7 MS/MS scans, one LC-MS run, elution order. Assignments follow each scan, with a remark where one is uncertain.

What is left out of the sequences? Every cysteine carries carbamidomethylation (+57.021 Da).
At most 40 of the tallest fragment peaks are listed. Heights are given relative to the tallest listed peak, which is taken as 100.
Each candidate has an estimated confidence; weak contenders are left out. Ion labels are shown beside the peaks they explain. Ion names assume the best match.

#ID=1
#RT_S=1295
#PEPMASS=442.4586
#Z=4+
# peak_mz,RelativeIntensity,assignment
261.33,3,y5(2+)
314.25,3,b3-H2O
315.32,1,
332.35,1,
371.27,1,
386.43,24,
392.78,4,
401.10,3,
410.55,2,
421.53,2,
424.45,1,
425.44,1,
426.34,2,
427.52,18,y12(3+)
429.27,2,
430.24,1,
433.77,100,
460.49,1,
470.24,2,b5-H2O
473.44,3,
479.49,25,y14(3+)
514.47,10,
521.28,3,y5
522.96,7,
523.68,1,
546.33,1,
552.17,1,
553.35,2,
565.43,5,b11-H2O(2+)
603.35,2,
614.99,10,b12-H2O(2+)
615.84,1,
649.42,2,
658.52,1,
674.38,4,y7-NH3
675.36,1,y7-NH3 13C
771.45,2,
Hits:
#1 EAMGVAQHHDAVSGTEK | high
Formula: C72H115N23O27S
Error: -0.0 ppm
Bond coverage: 3 of 16
Neutral mass: 1765.805 Da
Stretches of unproven order: E1-M3, G4-V5, A6-V12, S13-K17

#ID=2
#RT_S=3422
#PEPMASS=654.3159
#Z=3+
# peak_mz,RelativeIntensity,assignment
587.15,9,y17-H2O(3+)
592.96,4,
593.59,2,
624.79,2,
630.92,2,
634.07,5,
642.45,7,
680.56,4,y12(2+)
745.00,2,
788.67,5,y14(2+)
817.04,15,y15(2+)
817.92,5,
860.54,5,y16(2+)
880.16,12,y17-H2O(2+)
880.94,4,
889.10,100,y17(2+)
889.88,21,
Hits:
#1 AIGSGSEGAQQALQDTYHK | fairly high
Formula: C82H129N25O31
Error: -1.4 ppm
Bond coverage: 5 of 18
Neutral mass: 1959.926 Da
Stretches of unproven order: A1-I2, S6-E7, G8-K19

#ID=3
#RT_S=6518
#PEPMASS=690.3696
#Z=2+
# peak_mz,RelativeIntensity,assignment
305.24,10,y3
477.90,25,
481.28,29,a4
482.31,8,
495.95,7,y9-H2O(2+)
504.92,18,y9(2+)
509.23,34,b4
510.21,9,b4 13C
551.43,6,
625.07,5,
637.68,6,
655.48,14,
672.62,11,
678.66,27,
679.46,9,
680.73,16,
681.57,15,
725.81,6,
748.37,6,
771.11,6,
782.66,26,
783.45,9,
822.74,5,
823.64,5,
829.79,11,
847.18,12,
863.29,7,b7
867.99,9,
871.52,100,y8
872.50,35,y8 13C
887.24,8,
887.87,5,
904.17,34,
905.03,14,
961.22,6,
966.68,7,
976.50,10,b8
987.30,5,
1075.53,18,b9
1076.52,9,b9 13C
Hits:
#1 (pyro)-QLFHPEQLVTGK | medium
Neutral mass: 1378.725 Da

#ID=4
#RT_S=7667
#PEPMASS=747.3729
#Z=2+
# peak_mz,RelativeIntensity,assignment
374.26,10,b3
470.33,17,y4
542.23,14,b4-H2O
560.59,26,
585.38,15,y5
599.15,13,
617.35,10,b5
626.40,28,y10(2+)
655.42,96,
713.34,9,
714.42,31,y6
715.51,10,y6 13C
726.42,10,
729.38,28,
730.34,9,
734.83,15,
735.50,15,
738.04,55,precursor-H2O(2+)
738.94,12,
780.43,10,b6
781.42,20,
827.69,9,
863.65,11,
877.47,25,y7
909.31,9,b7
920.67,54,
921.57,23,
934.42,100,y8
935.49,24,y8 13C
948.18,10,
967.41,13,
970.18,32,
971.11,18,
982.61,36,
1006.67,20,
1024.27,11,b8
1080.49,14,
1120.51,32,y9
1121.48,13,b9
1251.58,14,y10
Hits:
#1 EIMWGYEDPLLK | high
Formula: C70H104N14O20S
Error: +2.7 ppm
Bond coverage: 8 of 11
Neutral mass: 1492.731 Da
Stretches of unproven order: E1-I2, L10-K12

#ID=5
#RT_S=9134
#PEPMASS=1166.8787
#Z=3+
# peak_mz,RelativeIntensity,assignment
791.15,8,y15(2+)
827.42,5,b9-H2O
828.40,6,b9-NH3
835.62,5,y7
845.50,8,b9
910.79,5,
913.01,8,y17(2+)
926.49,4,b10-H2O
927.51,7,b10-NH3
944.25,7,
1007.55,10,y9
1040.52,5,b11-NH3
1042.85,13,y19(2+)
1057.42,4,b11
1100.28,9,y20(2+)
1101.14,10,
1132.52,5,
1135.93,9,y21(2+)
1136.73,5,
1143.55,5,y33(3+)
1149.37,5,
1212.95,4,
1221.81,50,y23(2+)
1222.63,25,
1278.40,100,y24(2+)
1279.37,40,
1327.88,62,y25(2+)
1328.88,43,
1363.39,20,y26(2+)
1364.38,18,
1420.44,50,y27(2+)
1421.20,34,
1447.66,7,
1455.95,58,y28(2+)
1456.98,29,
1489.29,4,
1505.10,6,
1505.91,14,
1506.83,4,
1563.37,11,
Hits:
#1 AESSDVANAVLDGADCVMLSGETAKGDYPLESVK | fairly high
Formula: C146H236N38O57S2
Error: -1.0 ppm
Bond coverage: 14 of 33
Neutral mass: 3497.614 Da
Stretches of unproven order: E2-V6, D12-G13, C16-V17, M18-L19, S20-K25, G26-D27, Y28-K34

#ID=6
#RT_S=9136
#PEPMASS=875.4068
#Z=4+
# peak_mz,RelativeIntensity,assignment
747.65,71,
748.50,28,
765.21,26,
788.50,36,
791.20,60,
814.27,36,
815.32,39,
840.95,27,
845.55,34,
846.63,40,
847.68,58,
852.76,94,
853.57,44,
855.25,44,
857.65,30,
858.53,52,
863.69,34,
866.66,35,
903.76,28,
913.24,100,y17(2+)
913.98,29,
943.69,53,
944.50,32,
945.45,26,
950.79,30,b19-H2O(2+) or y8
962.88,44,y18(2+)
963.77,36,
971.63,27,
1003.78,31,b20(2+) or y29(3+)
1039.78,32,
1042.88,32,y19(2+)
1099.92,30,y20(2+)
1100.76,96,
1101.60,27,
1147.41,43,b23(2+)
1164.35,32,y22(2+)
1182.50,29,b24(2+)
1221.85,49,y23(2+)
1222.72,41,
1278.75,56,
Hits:
#1 AESSDVANAVLDGADCVMLSGETAKGDYPLESVK | fairly high
Formula: C146H236N38O57S2
Error: -5.6 ppm
Bond coverage: 8 of 33
Neutral mass: 3497.598 Da
Stretches of unproven order: A1-L11, G13-A14, M18-T23, K25-K34

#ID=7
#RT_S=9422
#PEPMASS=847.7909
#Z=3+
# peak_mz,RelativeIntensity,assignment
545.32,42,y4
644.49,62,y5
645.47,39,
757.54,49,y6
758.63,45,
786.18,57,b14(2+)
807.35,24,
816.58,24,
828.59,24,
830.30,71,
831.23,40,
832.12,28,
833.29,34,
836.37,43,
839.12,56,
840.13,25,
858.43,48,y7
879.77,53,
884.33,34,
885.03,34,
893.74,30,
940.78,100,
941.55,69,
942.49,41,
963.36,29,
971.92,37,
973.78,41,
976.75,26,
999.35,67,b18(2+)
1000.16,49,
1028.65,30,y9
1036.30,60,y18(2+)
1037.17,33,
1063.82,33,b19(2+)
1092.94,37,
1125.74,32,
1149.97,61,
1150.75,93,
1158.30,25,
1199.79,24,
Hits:
#1 ITQQINMIEEELAGLTLVELQR | fairly high
Formula: C110H189N29O37S
Error: -0.4 ppm
Bond coverage: 8 of 21
Neutral mass: 2540.351 Da
Stretches of unproven order: I1-Q4, I5-A13, L20-R22

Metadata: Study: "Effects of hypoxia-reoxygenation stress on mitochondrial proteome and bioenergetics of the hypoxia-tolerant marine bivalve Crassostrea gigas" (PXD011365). Species of origin: Magallana gigas. Gill mitochondria isolated; total proteins separated by 1D PAGE and in-gel trypsin digested (LTQ Orbitrap Classic), or phosphoproteins enriched with Pro-Q Diamond, short 1D PAGE cleanup, in-gel digestion, StageTips; C18 nanoLC, data-dependent CID MS/MS on LTQ Orbitrap Velos. The sample: material: gill mitochondria; extract: phosphoprotein-enriched mitochondrial proteins. Proteins were proteolysed with trypsin. Fragmentation method: CID. The fragment scans are low resolution (about ±0.5 m/z).